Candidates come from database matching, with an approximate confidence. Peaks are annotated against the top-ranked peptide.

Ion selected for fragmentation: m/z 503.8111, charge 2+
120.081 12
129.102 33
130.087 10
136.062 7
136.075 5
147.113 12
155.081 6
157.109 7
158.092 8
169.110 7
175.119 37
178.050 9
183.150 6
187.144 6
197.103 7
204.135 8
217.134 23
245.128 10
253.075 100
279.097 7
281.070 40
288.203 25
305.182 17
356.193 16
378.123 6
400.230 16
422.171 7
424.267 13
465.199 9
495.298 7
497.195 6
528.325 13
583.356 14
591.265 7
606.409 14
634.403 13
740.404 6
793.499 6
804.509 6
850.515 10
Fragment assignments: 175.119 y1, 583.356 y5, 793.499 y7, 850.515 y8, 424.267 b4, 634.403 b6, 157.109 y1-H2O, 158.092 y1-NH3, 356.193 y3-NH3, 197.103 b2-NH3, 606.409 a6, 495.298 prec-NH3^2
Candidate: RGPIPLPTR
ID confidence: 0.99
Other possibilities: nothing close
PTMs: none
Formula: C45H79N15O11
Calculated mass: 1005.6083 Da
Precursor error: -0.7 ppm
Share of listed intensity explained: 26%
Bond coverage: 5 of 8
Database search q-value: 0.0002
From protein: Small ribosomal subunit protein uS10 (rpsJ, B4F1I3)
Organism: Proteus mirabilis
Neutral mass: 1005.608 Da

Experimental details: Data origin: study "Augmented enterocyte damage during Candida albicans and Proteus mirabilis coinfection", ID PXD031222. Species in the dataset: Candida albicans and Proteus mirabilis HI4320. The sample: strain: HI4320; medium: KBM cell culture medium; treatment: none (unconditioned medium); time: 5 h. The proteins underwent trypsin digestion. Instrument for these spectra: Q Exactive HF.